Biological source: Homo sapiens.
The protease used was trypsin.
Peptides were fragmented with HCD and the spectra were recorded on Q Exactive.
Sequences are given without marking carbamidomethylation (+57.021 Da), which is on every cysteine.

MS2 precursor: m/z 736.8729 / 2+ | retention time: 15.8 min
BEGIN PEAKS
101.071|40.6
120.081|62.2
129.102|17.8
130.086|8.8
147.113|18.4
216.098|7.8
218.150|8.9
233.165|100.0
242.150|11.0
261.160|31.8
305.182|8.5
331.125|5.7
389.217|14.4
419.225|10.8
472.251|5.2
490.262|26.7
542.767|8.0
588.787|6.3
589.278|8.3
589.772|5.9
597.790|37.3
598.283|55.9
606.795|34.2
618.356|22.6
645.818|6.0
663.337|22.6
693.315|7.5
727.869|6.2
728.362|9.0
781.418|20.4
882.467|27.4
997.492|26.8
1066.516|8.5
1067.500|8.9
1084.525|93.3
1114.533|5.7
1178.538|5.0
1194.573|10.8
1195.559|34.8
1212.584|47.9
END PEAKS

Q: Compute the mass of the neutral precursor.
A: 1471.731 Da = 2 × (m/z − 1.00728).

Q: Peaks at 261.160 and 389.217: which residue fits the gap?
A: The separation is 128.057, consistent with glutamine (Q) at residue mass 128.059.

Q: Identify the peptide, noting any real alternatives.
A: FLQSDTYKANSAK
ID confidence: 0.99

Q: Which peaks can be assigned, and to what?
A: a2 (233.165), y10 (1084.525), immonium F (120.081), y11-17^2 (598.283), y11 (1212.584), immonium Q (101.071), y11-18^2 (597.790), y11-17 (1195.559), y11^2 (606.795), b2 (261.160), y8 (882.467), y9 (997.492), y5 (490.262), y6 (618.356), y12^2 (663.337), y7 (781.418), y1 (147.113), y1-18 (129.102), b3 (389.217), LQ internal (242.150), y4 (419.225), y11-18 (1194.573), precursor-17^2 (728.362), y10-17 (1067.500), y2 (218.150), y1-17 (130.086), y3 (305.182), y10-18 (1066.516), y10^2 (542.767), QS internal (216.098), precursor-18^2 (727.869), QSD internal (331.125), y5-18 (472.251)

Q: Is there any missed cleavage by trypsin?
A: Missed cleavages: 1; C-terminal to K8.

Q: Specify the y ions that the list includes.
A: y1, y2, y3, y4, y5, y6, y7, y8, y9, y10, y11 and y12.

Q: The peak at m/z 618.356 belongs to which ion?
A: The peak at m/z 618.356 is assigned to y6, which represents the last 6 residues (KANSAK), charge 1+.